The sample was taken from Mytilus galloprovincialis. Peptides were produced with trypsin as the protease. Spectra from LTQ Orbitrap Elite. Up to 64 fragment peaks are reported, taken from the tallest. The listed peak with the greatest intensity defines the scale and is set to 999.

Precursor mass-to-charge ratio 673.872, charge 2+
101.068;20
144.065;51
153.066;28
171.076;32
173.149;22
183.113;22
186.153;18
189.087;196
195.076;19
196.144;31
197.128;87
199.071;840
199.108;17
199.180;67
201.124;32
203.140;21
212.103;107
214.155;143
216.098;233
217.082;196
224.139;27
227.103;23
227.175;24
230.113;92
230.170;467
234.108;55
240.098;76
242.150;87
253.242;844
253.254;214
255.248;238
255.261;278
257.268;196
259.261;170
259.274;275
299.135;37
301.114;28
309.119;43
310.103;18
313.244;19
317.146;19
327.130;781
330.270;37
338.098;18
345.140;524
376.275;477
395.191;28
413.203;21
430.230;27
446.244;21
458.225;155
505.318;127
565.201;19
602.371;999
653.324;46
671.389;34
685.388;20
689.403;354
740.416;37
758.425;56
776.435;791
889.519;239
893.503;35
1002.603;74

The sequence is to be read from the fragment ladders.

The precursor appears at m/z 673.872 with charge 2+; its neutral mass is 1345.729 Da.

We read the y series from the C-terminus, starting from water plus a proton (19.018):
y1 376.275: +357.257 = K(+229.16)
y2 505.318: +129.043 = E
y3 602.371: +97.053 = P
y4 689.403: +87.032 = S
y5 776.435: +87.032 = S
y6 889.519: +113.084 = L/I
y7 1002.603: +113.084 = L/I
The gap from the last y ion to the whole peptide (MH+) is 344.13, which corresponds to an unread stretch

b series, read from the N-terminus, beginning at a proton (1.007):
b2 217.082: +216.075 = perhaps D + T, or E + S (order unknown)
b3 345.140: +128.058 = Q
b4 458.225: +113.085 = L/I

The steps fix [gap 216.075]QLLSSPEK[+229.1629], where a mass stands for residues that they leave open. L = Leu or Ile.

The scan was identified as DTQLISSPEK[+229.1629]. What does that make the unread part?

216.075 = DT (calculated 216.075)
Peptide mass: 1345.729 Da (calculated).

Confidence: 99%
Labelled peaks:
internal-IS-H2O: 183.11
a(2)+: 189.09
b(2)-H2O+: 199.07
internal-PE-CO: 199.11
internal-LI-CO: 199.18
internal-IS: 201.12
internal-TQ-H2O: 212.10
internal-QL-CO: 214.16
b(2)+: 217.08
internal-PE: 227.10
internal-LI: 227.18
internal-TQ: 230.11
cleaved tag: 230.17
internal-QL: 242.15
a(3)+: 317.15
b(3)-H2O+: 327.13
b(3)+: 345.14
y(1)+: 376.28
a(4)+: 430.23
b(4)+: 458.23
y(2)+: 505.32
y(3)+: 602.37
y(4)-H2O+: 671.39
y(4)+: 689.40
y(5)-H2O+: 758.43
y(5)+: 776.44
y(6)+: 889.52
y(7)+: 1002.60